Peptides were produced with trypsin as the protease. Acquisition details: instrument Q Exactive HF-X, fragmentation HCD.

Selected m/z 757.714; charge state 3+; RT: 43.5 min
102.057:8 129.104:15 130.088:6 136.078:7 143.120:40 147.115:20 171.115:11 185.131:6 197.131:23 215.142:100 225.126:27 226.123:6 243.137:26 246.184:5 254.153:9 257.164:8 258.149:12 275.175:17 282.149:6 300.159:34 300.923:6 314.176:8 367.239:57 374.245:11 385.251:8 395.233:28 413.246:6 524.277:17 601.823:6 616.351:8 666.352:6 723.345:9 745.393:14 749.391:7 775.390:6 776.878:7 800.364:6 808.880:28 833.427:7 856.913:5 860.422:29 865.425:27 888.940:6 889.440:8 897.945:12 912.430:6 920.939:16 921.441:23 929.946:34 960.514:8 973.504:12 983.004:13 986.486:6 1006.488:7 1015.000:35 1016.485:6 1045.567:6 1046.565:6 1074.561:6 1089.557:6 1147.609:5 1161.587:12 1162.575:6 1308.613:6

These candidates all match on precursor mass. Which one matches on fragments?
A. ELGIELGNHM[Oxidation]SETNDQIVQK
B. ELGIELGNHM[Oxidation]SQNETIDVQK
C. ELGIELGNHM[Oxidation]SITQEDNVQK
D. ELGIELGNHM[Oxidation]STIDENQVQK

D; ELGIELGNHM[Oxidation]STIDENQVQK.

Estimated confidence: firm
Matched peaks:
215.142  a2
143.120  LG-CO internal
1015.000  y18++
300.159  b3
929.946  y16++
860.422  y7
395.233  b4-H2O
808.880  y14++
225.126  b2-H2O
865.425  y15++
243.137  b2
921.441  y16-NH3++
147.115  y1
524.277  b5-H2O
275.175  y2
920.939  y16-H2O++
129.104  y1-H2O
745.393  y6
983.004  y18-CH4SO++
258.149  y2-NH3
897.945  y16-CH4SO++
973.504  y8
1161.587  y10
171.115  LG internal
374.245  y3
723.345  y12++
102.057  a1
616.351  y5
385.251  a4
257.164  y2-H2O
776.878  y14-CH4SO++
1006.488  y18-NH3++
833.427  y15-CH4SO++
800.364  y14-NH3++
130.088  y1-NH3
986.486  y17++
282.149  b3-H2O
413.246  b4
1074.561  y9
856.913  y15-NH3++